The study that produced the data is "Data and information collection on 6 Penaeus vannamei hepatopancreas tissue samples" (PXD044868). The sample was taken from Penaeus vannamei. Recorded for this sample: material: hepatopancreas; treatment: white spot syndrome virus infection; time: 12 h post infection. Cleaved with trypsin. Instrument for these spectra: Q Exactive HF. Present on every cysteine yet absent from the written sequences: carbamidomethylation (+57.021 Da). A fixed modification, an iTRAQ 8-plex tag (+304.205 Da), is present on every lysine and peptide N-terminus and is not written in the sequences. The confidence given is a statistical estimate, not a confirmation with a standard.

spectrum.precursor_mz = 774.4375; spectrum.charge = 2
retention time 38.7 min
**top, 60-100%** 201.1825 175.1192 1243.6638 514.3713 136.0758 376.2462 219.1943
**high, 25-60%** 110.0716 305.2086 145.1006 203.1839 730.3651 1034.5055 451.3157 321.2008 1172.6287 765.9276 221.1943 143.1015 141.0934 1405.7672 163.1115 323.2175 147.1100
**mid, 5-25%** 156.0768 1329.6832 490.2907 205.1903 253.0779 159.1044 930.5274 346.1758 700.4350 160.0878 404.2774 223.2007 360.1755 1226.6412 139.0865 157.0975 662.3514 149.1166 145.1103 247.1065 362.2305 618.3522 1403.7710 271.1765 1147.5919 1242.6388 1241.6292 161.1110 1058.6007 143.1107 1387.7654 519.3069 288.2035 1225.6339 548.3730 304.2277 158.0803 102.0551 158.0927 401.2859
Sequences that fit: {"ANQTEADILLR": 0.99}
Mods: only the fixed ones | Monoisotopic mass: 1546.8622 Da | Intensity explained: 28% | Cleavages seen: 8 of 10 | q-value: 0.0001 | Organism: Penaeus vannamei | Peptide ends: one end was not made by the enzyme | Residues whose order the peaks leave open: T4-E5, A6-D7
Assigned peaks:
- imm E, 102.0551
- y1-NH3, 158.0927
- y1, 175.1192
- y2-NH3, 271.1765
- y2, 288.2035
- b1, 376.2462
- y3, 401.2859
- b2, 490.2907
- y4, 514.3713
- b3, 618.3522
- y6, 700.4350
- parent-NH3²⁺, 765.9276
- y8, 930.5274
- b7, 1034.5055
- b8, 1147.5919
- y10, 1172.6287